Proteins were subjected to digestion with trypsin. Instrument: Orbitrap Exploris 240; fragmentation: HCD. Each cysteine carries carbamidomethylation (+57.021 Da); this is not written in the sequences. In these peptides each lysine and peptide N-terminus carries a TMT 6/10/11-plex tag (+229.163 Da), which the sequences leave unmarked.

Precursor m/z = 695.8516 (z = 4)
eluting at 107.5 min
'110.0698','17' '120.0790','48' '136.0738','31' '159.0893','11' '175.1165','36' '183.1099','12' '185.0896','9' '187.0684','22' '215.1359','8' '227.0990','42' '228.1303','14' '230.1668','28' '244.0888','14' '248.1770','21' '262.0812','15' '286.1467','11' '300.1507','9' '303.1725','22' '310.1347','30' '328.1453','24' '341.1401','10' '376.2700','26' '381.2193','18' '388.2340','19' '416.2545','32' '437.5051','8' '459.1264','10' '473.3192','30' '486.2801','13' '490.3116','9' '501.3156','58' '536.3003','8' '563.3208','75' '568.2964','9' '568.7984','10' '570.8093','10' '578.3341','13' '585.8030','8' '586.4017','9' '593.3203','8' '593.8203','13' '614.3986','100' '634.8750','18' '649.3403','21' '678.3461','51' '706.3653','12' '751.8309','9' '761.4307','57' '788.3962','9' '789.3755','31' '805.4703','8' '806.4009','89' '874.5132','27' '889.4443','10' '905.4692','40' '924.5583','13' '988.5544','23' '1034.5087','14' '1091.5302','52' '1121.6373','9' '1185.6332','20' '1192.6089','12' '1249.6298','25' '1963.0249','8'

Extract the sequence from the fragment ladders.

The neutral mass of the precursor (m/z 695.8516, 4+) is 2779.377 Da.

y-ion series, C-terminus onward, starting at 19.018 (water plus a proton):
y1 175.1165: +156.0987 = R
y2 303.1725: +128.0560 = Q
y3 416.2545: +113.0820 = L/I
y4 563.3208: +147.0663 = F
y5 678.3461: +115.0253 = D
y6 806.4009: +128.0548 = Q
y7 905.4692: +99.0683 = V
y8 1034.5087: +129.0395 = E
y9 1091.5302: +57.0215 = G
Intact peptide (MH+) less the final y ion: 1688.85 = a stretch that the mass alone does not identify

Take a proton (1.007) as the start and read the b series from the N-terminus:
b2 388.2340: +387.2267 = perhaps A + S, or G + T, after taking off the terminal +229.16 (order unknown)
b3 501.3156: +113.0816 = L/I
b4 614.3986: +113.0830 = L/I
b5 761.4307: +147.0321 = M(+15.99)
b6 874.5132: +113.0825 = L/I
b7 988.5544: +114.0412 = N
b9 1192.6089: +204.0545 = perhaps G + M(+15.99) (order unknown)
b10 1249.6298: +57.0209 = G

The complement of y 1091.5302 lies 440.23 from b 1249.6298: a stretch that the mass alone does not identify

Sequence with mass gaps: <gap 387.2267>LLM(+15.99)LN<gap 204.0545>G<gap 440.23>GEVQDFLQR. Mass does not tell L from I, so L stands for either.

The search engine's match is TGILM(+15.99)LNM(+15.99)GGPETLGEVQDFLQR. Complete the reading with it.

The gap of 387.2267 is (+229.16)-TG, calculated 387.232.
The gap of 204.0545 is M(+15.99)G, calculated 204.057.
The gap of 440.23 is PETL, calculated 440.227.
Calculated mass 2779.409 Da; observed 2779.377 Da.

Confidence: 0.99
Assignments:
614.3986,b4
806.4009,y6
563.3208,y4
501.3156,b3
761.4307,b5
1091.5302,y9
678.3461,y5
120.0790,imm(F)
227.0990,internal PE
905.4692,y7
175.1165,y1
416.2545,y3
789.3755,y6-NH3
473.3192,a3
310.1347,internal PET-H2O
230.1668,cleaved tag
874.5132,b6
1249.6298,b10
328.1453,internal PET
988.5544,b7
187.0684,internal GE
303.1725,y2
1185.6332,b10-CH4SO
388.2340,b2
262.0812,internal NM(+15.99)
1034.5087,y8
228.1303,internal LN
244.0888,internal QD
924.5583,b7-CH4SO
1192.6089,b9
286.1467,y2-NH3
341.1401,internal GGPE
586.4017,a4
300.1507,internal LGE
788.3962,y6-H2O
215.1359,internal TL